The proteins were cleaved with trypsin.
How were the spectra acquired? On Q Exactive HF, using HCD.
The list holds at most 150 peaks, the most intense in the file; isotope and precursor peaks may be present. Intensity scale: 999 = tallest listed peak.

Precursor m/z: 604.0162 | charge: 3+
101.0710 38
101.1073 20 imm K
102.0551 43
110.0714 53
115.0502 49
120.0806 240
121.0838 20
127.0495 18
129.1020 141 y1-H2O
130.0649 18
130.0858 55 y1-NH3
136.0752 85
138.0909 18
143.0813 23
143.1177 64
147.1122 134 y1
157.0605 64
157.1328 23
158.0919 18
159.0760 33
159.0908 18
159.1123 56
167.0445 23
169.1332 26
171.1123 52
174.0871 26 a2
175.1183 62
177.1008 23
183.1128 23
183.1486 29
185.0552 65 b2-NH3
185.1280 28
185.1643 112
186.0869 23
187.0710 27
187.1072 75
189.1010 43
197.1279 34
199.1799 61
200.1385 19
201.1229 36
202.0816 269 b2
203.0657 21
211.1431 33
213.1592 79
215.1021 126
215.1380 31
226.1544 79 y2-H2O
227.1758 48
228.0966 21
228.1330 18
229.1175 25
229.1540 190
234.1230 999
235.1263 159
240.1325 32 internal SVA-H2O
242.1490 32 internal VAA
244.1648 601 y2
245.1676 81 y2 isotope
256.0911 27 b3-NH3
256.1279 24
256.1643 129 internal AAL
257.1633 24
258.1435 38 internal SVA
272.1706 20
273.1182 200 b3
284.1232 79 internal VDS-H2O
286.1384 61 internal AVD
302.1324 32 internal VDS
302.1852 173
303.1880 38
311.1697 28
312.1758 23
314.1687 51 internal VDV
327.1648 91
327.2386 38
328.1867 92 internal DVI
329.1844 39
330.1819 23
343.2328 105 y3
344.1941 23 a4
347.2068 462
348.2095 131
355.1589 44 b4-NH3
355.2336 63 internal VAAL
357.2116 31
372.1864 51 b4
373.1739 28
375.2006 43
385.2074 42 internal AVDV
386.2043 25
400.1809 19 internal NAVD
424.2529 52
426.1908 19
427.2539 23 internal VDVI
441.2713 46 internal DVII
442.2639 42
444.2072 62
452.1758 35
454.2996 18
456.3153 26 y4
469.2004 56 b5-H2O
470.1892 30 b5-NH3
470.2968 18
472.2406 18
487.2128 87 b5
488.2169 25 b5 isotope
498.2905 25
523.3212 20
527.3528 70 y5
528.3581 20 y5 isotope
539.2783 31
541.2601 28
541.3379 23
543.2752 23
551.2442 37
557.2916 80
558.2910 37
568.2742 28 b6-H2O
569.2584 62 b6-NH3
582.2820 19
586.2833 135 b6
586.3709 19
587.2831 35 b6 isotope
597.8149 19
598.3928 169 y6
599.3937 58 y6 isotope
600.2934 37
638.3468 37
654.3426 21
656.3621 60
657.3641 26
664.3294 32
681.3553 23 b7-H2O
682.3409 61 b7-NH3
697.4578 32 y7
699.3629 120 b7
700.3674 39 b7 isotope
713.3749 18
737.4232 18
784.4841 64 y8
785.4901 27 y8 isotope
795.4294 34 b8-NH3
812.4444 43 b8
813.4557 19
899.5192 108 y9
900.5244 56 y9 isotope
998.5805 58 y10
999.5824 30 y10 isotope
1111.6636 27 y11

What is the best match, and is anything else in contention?
SNAVDVIIVDSVAALVPK
P(correct): 0.99